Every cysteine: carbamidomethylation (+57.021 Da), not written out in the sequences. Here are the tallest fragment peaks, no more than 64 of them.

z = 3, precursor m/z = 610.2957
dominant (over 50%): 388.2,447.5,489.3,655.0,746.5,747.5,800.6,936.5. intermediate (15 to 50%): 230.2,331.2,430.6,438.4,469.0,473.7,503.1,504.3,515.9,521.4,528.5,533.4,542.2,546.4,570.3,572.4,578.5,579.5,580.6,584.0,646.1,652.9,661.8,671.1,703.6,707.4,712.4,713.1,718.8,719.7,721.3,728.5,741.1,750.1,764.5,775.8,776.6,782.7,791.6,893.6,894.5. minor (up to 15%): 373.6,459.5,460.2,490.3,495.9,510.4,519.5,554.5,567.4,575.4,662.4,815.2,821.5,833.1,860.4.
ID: TKYQGGEGDFK[Formyl]TTGPSK
Chance of being right: 0.70
Alternatives: TKYQGGEGDFKT[Formyl]TGPSK (prob. 0.15)
These differ only in where the modification sits.
Ions assigned (first sequence):
331.2	y3
388.2	y4
489.3	y5
746.5	y7
893.6	y8
447.5	y8^2
533.4	y10^2
655.0	y13^2
718.8	y14^2
800.6	y15^2
230.2	b2
521.4	b4
764.5	b7
821.5	b8
936.5	b9
469.0	b9^2
542.2	b10^2
671.1	b12^2
750.1	b14^2
728.5	y7-H2O
504.3	b4-NH3
741.1	b14-H2O^2
833.1	b16-H2O^2
490.3	y5 13C
747.5	y7 13C
894.5	y8 13C

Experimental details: Species listed for the study: Mus musculus and Rattus norvegicus. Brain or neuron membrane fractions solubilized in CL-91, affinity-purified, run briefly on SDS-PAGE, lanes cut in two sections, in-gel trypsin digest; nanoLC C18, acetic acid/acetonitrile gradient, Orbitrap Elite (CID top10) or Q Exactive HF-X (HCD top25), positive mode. Sample details: material: brain membrane fraction; treatment: affinity purification with anti-NRX1-3; method: Orbitrap Elite, CID top10. Protease used: trypsin. The technique used to fragment the peptides was CID. Expect fragment mass errors of up to 0.5 m/z.